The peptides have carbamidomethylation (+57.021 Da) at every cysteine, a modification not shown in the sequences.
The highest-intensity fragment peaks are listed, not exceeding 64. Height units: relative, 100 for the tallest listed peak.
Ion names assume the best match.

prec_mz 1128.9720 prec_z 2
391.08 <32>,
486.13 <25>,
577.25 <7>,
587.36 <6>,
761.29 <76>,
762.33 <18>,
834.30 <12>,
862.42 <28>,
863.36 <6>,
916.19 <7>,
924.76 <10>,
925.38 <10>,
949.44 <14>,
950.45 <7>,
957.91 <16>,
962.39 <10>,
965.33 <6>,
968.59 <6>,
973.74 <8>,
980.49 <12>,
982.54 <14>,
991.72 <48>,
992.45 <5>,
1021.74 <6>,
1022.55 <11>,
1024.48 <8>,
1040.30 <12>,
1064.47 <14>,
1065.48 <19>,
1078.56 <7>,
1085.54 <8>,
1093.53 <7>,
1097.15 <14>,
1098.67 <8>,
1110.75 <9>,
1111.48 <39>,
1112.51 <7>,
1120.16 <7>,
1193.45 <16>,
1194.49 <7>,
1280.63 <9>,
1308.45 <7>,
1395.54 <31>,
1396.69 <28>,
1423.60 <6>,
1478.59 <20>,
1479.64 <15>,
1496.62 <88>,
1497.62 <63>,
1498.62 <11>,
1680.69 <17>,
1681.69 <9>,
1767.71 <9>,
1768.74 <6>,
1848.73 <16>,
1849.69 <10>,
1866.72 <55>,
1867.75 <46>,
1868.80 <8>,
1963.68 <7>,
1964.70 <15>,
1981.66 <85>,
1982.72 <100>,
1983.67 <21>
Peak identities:
391.08: y3 +DPC
761.29: y7
862.42: y8 +T
1064.47: y10 +SD
1308.45: y12 +ED
1423.60: y13 +D
957.91: y17(2+)
1021.74: y18(2+) +Q
834.30: b7
949.44: b8 +D
1078.56: b9 +E
1193.45: b10 +D
1280.63: b11 +S
1395.54: b12 +D
1496.62: b13 +T
1767.71: b16 +PSS
1866.72: b17 +V
1981.66: b18 +D
991.72: b18(2+)
1478.59: b13-H2O
1848.73: b17-H2O
1963.68: b18-H2O
1964.70: b18-NH3
1680.69: b15 or y15
1120.16: precursor-H2O(2+)
762.33: y7 iso1
863.36: y8 iso1
950.45: b8 iso1
1194.49: b10 iso1
1396.69: b12 iso1
1479.64: b13-H2O iso1
1497.62: b13 iso1
1768.74: b16 iso1
1849.69: b17-H2O iso1
1867.75: b17 iso1
1982.72: b18 iso1
Top hit: LTQPHAWDEDSDTPSSVDPC
Certainty: firm
PTMs: only the fixed ones
Monoisotopic mass: 2255.9277 Da
Backbone bonds with an ion: 12 of 19

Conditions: MS2 spectra: CID, acquired on Orbitrap Fusion ETD. Low-resolution MS/MS; allow 0.5 m/z on fragment masses. The sample consists of synthetic peptides.